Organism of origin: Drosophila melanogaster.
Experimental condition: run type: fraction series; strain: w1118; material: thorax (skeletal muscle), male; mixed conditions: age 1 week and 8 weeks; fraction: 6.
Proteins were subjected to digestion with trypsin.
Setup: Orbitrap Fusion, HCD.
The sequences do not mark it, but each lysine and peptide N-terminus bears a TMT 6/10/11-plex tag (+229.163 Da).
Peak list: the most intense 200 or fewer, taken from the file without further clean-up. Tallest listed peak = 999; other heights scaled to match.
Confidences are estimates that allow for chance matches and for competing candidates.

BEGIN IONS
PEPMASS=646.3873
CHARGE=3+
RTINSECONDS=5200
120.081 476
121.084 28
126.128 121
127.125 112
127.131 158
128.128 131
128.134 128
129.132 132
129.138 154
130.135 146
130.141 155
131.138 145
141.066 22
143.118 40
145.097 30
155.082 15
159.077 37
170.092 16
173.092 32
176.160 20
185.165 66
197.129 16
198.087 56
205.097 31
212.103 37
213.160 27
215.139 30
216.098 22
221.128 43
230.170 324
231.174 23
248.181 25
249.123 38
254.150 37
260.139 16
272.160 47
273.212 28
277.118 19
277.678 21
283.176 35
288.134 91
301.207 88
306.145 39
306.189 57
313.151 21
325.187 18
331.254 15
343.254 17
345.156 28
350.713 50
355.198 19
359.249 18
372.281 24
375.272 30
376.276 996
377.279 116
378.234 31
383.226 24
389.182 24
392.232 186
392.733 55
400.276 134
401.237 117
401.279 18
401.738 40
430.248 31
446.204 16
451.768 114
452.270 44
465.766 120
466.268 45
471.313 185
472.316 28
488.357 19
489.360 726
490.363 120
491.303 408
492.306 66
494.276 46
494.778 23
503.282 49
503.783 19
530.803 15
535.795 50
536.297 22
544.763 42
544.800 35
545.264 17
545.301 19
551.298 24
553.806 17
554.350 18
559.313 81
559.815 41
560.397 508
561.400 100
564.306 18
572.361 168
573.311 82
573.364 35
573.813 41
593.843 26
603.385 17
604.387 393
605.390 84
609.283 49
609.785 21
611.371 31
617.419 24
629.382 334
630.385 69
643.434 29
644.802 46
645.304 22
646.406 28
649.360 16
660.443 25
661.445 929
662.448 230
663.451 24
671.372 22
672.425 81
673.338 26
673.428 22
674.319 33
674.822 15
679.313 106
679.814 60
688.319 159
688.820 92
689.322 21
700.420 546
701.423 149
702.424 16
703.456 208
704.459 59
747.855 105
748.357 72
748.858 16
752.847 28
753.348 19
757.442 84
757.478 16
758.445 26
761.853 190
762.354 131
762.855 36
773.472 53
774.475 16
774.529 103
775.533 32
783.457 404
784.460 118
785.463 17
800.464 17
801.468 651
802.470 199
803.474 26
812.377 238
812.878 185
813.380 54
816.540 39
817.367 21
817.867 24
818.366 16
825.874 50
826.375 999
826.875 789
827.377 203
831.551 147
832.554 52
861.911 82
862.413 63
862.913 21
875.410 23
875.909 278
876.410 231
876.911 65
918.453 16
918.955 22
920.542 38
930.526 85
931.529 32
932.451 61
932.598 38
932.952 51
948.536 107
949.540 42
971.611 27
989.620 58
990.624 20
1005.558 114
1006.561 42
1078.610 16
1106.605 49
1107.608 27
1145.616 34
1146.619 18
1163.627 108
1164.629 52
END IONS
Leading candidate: AVATGATFGTGITAIK
P(correct): 99%
Modified residues: only the fixed ones; Calculated monoisotopic mass: 1936.1399 Da; Precursor mass error: +0.1 ppm; Intensity explained: 57%; Bond coverage: 15 of 15; Order not fixed by the main ion series: none
Ion assignments:
| m/z | ion |
|---|---|
| 376.28 | y1 |
| 489.36 | y2 |
| 560.40 | y3 |
| 661.45 | y4 |
| 774.53 | y5 |
| 831.55 | y6 |
| 932.60 | y7 |
| 989.62 | y8 |
| 301.21 | b1 |
| 400.28 | b2 |
| 471.31 | b3 |
| 572.36 | b4 |
| 629.38 | b5 |
| 700.42 | b6 |
| 801.47 | b7 |
| 948.54 | b8 |
| 1005.56 | b9 |
| 1106.61 | b10 |
| 1163.63 | b11 |
| 359.25 | y1-NH3 |
| 643.43 | y4-H2O |
| 971.61 | y8-H2O |
| 554.35 | b4-H2O |
| 611.37 | b5-H2O |
| 783.46 | b7-H2O |
| 930.53 | b8-H2O |
| 1145.62 | b11-H2O |
| 273.21 | a1 |
| 372.28 | a2 |
| 672.43 | a6 |
| 773.47 | a7 |
| 920.54 | a8 |
| 1078.61 | a10 |
| 141.07 | TG-H2O internal |
| 145.10 | AT-CO internal |
| 155.08 | AT-H2O internal |
| 159.08 | TG internal |
| 173.09 | AT internal |
| 197.13 | IT-H2O internal |
| 198.09 | GTG-H2O internal |
| 205.10 | FG internal |
| 215.14 | IT internal |
| 216.10 | GTG internal |
| 221.13 | TF-CO internal |
| 249.12 | TF internal |
| 254.15 | VAT-H2O internal |
| 272.16 | VAT internal |
| 288.13 | TFG-H2O internal |
| 306.15 | TFG internal |
| 120.08 | imm(F) |
| 230.17 | whole tag |
| 126.13 | reporter |
| 127.13 | reporter |
| 127.13 | reporter |
| 128.13 | reporter |
| 128.13 | reporter |
| 129.13 | reporter |
| 129.14 | reporter |
| 130.14 | reporter |
| 130.14 | reporter |
| 131.14 | reporter |
| 121.08 | imm(F) iso1 |
| 231.17 | whole tag iso1 |
| 377.28 | y1 iso1 |
| 401.28 | b2 iso1 |
| 472.32 | b3 iso1 |
| 490.36 | y2 iso1 |
| 561.40 | y3 iso1 |
| 573.36 | b4 iso1 |
| 630.39 | b5 iso1 |
| 662.45 | y4 iso1 |
| 663.45 | y4 iso2 |
| 673.43 | a6 iso1 |
| 701.42 | b6 iso1 |
| 702.42 | b6 iso2 |
| 774.48 | a7 iso1 |
| 775.53 | y5 iso1 |
| 784.46 | b7-H2O iso1 |
| 785.46 | b7-H2O iso2 |
| 802.47 | b7 iso1 |
| 803.47 | b7 iso2 |
| 832.55 | y6 iso1 |
| 931.53 | b8-H2O iso1 |
| 949.54 | b8 iso1 |
| 990.62 | y8 iso1 |
| 1006.56 | b9 iso1 |
| 1107.61 | b10 iso1 |
| 1146.62 | b11-H2O iso1 |
| 1164.63 | b11 iso1 |